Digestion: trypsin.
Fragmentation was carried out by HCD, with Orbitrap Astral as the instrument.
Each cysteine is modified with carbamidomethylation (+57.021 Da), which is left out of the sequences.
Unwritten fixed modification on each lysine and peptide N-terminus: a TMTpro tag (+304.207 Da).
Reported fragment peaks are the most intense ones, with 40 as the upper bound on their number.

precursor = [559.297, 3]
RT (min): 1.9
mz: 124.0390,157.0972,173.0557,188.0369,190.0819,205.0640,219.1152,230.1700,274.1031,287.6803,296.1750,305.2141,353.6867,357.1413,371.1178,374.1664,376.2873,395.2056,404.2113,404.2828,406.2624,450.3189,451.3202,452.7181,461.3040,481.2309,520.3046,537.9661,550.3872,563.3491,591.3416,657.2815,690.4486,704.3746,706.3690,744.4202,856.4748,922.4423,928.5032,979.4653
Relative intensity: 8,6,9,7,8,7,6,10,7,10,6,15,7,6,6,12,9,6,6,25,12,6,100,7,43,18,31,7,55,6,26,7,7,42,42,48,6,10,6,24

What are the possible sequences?
TNADTDGM[Oxidation]VK
Posterior probability: 0.99
Close rivals: none close

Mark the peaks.
| m/z | ion |
|---|---|
| 173.0557 | int(DG) |
| 205.0640 | int(GM[Oxidation]) |
| 274.1031 | int(TDG) |
| 305.2141 | cleaved tag |
| 406.2624 | b1 |
| 451.3202 | y1 |
| 520.3046 | b2 |
| 537.9661 | precursor-CH4SO 3+ |
| 550.3872 | y2 |
| 563.3491 | a3 |
| 591.3416 | b3 |
| 690.4486 | y4-CH4SO |
| 706.3690 | b4 |
| 922.4423 | b6 |
| 979.4653 | b7 |

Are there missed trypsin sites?
No, none.

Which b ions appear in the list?
b1, b2, b3, b4, b6 and b7.

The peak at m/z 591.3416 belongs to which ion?
m/z 591.3416 is identified as b3, representing the first 3 residues (TNA), charge 1+.